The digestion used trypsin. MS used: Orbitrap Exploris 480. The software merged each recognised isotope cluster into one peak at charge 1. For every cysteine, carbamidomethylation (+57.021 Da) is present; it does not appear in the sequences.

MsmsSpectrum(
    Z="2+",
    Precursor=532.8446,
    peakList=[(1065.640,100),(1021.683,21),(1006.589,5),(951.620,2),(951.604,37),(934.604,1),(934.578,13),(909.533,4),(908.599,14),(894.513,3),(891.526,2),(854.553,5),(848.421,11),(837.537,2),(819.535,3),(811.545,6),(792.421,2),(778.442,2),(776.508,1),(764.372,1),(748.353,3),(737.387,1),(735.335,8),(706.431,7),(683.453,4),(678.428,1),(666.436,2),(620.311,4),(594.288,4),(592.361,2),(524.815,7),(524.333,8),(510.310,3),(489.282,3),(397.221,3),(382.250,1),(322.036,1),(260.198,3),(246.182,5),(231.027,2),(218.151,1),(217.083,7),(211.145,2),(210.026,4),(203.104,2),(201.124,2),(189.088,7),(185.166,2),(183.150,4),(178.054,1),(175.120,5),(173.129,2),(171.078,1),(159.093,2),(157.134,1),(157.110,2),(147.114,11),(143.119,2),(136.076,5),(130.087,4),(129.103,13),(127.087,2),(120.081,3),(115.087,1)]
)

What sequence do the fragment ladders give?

The precursor at m/z 532.8446, charge 2+, has a neutral mass of 1063.675 Da.

y ladder, starting at 19.018 for water plus a proton, read from the C-terminus:
y1 147.114: +128.096 = K
y2 246.182: +99.068 = V
y ion 683.453: +437.271 = an open gap
y ion 854.553: +171.100 = K(+43.01)
y ion 951.604: +97.051 = P
Going from the last y ion to the whole peptide (MH+): 113.08 = L/I

Take a proton (1.007) as the start and read the b series from the N-terminus:
b2 211.145: +210.138 = possibly L/I + P (order not shown)
b3 382.250: +171.105 = K(+43.01)
b4 510.310: +128.060 = Q
b6 706.431: +196.121 = possibly P + V (order not shown)
Difference between MH+ less water and the last b ion: 340.24 = an open gap

b 706.431 plus y 246.182 differs from the neutral mass plus two protons by 113.08 = L/I

Reading, N- to C-terminus: LPK[+43.0058]Q[196.121]LVK (unresolved stretches are given as masses). L = Leu or Ile.

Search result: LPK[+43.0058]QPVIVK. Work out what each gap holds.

196.121: PV, 196.121 by calculation
Whole peptide: calculated 1063.675 Da, measured 1063.675.

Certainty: very likely, 90%
Fragment annotation: {"y1-H2O": 129.103, "y1-NH3": 130.087, "y1": 147.114, "a2": 183.150, "b2": 211.145, "y2": 246.182, "b3": 382.250, "int(PK[+43.0058]Q)": 397.221, "b4": 510.310, "prec-NH3++": 524.333, "y6-NH3": 666.436, "y6": 683.453, "b6": 706.431, "y7-NH3": 837.537, "y7": 854.553, "y8-NH3": 934.578, "y8": 951.604}